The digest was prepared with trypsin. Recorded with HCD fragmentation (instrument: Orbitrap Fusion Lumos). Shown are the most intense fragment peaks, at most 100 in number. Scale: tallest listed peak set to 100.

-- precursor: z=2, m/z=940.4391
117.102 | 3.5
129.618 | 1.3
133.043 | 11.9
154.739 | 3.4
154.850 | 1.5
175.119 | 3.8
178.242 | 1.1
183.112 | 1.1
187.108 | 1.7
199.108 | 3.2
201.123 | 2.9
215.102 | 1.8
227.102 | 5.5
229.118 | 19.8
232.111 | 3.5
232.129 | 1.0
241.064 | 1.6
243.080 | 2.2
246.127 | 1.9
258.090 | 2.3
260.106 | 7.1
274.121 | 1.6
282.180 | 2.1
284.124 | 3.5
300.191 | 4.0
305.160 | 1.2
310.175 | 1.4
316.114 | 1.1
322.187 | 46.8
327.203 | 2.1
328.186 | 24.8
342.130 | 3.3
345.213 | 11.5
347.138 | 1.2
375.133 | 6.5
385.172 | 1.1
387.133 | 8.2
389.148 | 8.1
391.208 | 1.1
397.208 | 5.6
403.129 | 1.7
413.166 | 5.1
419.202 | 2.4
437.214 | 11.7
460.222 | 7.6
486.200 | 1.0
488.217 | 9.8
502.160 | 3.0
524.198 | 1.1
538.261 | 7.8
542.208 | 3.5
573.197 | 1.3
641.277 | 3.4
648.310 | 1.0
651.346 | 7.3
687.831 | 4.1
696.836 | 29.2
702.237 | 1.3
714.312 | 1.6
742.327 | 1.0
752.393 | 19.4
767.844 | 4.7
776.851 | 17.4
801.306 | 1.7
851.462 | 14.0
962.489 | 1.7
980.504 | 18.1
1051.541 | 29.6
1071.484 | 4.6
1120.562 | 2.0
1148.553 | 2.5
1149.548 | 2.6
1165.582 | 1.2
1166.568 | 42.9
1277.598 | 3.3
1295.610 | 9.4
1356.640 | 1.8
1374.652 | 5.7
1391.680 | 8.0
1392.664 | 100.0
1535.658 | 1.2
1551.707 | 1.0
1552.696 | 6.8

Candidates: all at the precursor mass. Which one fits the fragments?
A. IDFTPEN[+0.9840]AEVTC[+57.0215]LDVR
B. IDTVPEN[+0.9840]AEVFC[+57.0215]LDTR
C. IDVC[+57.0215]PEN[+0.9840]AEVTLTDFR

The peptide is IDVC[+57.0215]PEN[+0.9840]AEVTLTDFR (C).

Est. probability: 0.99
Fragment assignments: 133.043 immonium C(cam) | 175.119 y1 | 187.108 internal-DV-CO | 199.108 internal-PE-CO | 201.123 a2 | 215.102 internal-DV | 227.102 internal-PE | 229.118 b2 | 232.111 internal-VC[+57.0215]-CO | 258.090 internal-C[+57.0215]P | 260.106 internal-VC[+57.0215] | 300.191 a3 | 305.160 y2-NH3 | 310.175 b3-H2O | 316.114 internal-EN[+0.9840]A | 322.187 y2 | 328.186 b3 | 342.130 internal-PEN[+0.9840] | 375.133 internal-DVC[+57.0215] | 387.133 internal-C[+57.0215]PE | 413.166 internal-PEN[+0.9840]A | 419.202 y3-H2O | 437.214 y3 | 460.222 a4 | 486.200 internal-VC[+57.0215]PE | 488.217 b4 | 502.160 internal-C[+57.0215]PEN[+0.9840] | 538.261 y4 | 542.208 internal-PEN[+0.9840]AE | 641.277 internal-PEN[+0.9840]AEV | 648.310 y11^2+ | 651.346 y5 | 687.831 y12-H2O^2+ | 696.836 y12^2+ | 714.312 b6 | 752.393 y6 | 767.844 y13-H2O^2+ | 776.851 y13^2+ | 851.462 y7 | 962.489 y8-H2O | 980.504 y8 | 1051.541 y9 | 1148.553 y10-H2O | 1149.548 y10-NH3 | 1166.568 y10 | 1277.598 y11-H2O | 1295.610 y11 | 1374.652 y12-H2O | 1392.664 y12 | 1535.658 y13-NH3 | 1552.696 y13